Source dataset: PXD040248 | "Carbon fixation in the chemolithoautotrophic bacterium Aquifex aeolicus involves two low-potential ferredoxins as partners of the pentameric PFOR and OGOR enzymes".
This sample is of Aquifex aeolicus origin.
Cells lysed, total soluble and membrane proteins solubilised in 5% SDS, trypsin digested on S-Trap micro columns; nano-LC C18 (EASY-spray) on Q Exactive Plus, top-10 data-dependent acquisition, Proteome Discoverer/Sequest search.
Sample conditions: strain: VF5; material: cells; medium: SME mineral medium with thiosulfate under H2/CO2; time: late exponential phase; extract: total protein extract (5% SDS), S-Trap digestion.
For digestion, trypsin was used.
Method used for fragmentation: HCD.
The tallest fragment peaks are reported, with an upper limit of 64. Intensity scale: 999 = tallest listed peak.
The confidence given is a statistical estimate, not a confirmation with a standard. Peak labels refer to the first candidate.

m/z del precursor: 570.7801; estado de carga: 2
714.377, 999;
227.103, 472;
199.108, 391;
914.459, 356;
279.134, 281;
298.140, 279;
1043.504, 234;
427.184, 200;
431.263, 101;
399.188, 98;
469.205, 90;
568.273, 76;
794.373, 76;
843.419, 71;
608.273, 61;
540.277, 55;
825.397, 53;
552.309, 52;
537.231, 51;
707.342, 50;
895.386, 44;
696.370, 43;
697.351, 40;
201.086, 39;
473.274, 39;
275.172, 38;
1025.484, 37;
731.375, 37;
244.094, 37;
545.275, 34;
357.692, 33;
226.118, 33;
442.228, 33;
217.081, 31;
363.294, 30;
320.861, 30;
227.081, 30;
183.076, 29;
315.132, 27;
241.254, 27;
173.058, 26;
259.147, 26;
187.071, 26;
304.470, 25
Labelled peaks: 431.263 -> y(4) | 714.377 -> y(7) +PGE | 357.692 -> y(7)²⁺ | 843.419 -> y(8) +E | 914.459 -> y(9) +A | 1043.504 -> y(10) +E | 227.103 -> b(2) +PE | 298.140 -> b(3) +A | 427.184 -> b(4) +E | 895.386 -> b(9) | 696.370 -> y(7)-H2O | 697.351 -> y(7)-NH3 | 1025.484 -> y(10)-H2O | 199.108 -> a(2) | 399.188 -> a(4) | 183.076 -> internal EA-H2O | 187.071 -> internal GE | 201.086 -> internal EA | 244.094 -> internal GEG | 315.132 -> internal EGQ | 469.205 -> internal PGEGQ | 568.273 -> internal PGEGQV
Sequence: PEAEPGEGQVK
Confidence: secure
Elemental formula: C48H77N13O19; Calculated mass: 1139.5459 Da; Error: -0.2 ppm; Explained intensity: 77%; Residues whose order the peaks leave open: P5-E7, G8-Q9, V10-K11